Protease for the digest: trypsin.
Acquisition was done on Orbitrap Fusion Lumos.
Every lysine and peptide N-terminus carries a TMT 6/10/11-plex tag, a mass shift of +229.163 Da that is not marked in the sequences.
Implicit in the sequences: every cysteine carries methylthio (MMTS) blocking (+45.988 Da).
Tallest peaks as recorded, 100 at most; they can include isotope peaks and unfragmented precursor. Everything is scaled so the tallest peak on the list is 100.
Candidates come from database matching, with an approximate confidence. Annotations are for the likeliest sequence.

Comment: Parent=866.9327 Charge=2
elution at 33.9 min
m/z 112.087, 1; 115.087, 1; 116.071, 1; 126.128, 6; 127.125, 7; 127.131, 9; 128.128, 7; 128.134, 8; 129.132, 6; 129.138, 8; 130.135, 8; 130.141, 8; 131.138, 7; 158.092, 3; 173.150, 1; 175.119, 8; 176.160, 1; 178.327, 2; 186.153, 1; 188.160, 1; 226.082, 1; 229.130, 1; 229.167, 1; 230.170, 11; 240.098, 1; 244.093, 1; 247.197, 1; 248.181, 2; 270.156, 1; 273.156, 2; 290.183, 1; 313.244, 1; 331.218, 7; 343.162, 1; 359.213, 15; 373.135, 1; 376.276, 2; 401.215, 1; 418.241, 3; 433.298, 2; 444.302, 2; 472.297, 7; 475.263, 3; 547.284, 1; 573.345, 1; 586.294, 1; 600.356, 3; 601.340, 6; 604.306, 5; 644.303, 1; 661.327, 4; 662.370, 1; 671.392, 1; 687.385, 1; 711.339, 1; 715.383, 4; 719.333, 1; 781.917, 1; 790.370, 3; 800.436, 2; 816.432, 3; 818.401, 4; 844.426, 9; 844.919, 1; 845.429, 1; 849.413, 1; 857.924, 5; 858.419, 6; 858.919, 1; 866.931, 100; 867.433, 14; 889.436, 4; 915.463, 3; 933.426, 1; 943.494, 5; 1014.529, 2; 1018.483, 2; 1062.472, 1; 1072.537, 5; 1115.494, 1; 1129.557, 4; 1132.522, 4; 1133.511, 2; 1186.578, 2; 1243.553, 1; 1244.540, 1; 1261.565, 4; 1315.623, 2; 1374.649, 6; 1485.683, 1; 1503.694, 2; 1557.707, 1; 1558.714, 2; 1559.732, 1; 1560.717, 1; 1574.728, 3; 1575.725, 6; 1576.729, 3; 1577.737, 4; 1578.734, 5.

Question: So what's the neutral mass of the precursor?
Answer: Applying (m/z − 1.00728) × 2 yields 1731.851 Da.

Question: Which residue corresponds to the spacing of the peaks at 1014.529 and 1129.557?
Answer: The distance between the peaks is 115.028, which fits the residue mass of aspartate (D), 115.027.

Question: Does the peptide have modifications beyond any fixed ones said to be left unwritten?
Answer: Yes, specifically deamidation on Q5.

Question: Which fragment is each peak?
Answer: 112.087 immonium R-NH3; 126.128 tag reporter; 127.125 tag reporter; 127.131 tag reporter; 128.128 tag reporter; 128.134 tag reporter; 129.132 tag reporter; 129.138 tag reporter; 130.135 tag reporter; 130.141 tag reporter; 131.138 tag reporter; 158.092 y_1-NH3+; 175.119 y_1+; 229.130 y_2-NH3+; 230.170 whole tag; 331.218 a_1+; 359.213 b_1+; 373.135 internal DEGA; 401.215 y_4-NH3+; 418.241 y_4+; 444.302 a_2+; 472.297 b_2+; 475.263 y_5+; 586.294 y_6-H2O+; 600.356 b_3+; 604.306 y_6+; 671.392 b_4+; 719.333 y_7+; 800.436 b_5+; 818.401 y_8+; 857.924 precursor-H2O++; 858.419 precursor-NH3++; 858.919 precursor-NH3++ isotope; 866.931 precursor++; 867.433 precursor++ isotope; 915.463 b_6+; 933.426 y_9+; 1014.529 b_7+; 1062.472 y_10+; 1115.494 y_11-H2O+; 1129.557 b_8+; 1133.511 y_11+; 1243.553 y_12-H2O+; 1244.540 y_12-NH3+; 1261.565 y_12+; 1315.623 b_10+; 1374.649 y_13+

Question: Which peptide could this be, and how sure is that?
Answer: ELQAQ[Deamidated]DVDEGATAR 0.99

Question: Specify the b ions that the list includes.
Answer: b1, b2, b3, b4, b5, b6, b7, b8 and b10.

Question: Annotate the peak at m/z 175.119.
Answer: The ion observed at m/z 175.119 is y_1+. It represents the last residue (R), charge 1+.

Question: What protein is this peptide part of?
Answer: Obscurin (Obscn, A2AAJ9), residues 4929 to 4942.